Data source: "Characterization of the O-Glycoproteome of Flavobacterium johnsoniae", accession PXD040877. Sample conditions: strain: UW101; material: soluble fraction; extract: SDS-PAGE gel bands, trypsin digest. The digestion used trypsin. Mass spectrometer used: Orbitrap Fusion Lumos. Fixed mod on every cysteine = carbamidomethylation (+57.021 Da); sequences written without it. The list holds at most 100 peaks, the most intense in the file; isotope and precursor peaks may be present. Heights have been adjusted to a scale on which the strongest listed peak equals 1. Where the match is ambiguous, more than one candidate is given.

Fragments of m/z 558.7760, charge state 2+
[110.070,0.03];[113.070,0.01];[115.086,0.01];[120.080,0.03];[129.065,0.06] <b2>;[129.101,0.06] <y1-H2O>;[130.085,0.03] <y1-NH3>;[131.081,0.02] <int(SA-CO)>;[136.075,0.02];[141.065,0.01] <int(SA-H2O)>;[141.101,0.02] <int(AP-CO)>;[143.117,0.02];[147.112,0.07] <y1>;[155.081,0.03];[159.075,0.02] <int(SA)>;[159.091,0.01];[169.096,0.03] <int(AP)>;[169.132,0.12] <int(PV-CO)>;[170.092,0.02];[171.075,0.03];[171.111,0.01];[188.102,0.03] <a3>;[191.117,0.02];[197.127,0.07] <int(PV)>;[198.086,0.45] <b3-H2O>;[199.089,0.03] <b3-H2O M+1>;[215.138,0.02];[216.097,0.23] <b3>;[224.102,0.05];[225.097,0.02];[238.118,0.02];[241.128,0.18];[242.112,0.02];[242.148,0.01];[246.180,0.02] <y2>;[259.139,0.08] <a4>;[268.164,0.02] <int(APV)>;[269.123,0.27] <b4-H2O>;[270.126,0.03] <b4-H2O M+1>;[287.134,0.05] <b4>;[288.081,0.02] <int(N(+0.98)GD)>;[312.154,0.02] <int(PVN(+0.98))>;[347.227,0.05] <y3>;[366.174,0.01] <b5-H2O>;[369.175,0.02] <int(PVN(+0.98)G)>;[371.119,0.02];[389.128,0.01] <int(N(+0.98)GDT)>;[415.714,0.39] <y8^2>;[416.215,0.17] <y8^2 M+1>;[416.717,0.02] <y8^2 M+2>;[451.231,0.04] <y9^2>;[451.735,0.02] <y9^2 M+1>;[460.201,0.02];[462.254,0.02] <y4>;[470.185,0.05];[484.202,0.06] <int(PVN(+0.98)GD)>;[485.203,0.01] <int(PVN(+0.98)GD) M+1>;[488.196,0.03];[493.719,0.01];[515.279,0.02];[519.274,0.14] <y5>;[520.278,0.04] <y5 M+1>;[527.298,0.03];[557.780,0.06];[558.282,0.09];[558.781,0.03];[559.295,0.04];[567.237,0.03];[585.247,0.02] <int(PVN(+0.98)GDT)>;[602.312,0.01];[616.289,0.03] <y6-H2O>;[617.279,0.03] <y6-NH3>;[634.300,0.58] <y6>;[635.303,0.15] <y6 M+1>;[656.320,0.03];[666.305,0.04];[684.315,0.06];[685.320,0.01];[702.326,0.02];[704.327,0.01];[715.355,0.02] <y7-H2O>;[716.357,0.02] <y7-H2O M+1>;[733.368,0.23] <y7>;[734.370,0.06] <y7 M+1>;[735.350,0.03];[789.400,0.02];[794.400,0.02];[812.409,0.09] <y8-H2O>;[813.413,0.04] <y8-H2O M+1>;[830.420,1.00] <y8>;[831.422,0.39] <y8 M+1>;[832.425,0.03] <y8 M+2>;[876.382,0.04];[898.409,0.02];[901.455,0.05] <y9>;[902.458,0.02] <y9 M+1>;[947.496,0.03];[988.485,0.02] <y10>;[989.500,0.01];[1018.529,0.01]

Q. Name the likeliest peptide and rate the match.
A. AGSAPVN(+0.98)GDTVK
Reliability: 0.99

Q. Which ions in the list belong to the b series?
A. b2, b3 and b4.

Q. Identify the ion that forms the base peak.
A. mz=830.420; ion=y8; description=the last 8 residues (PVNGDTVK), charge 1+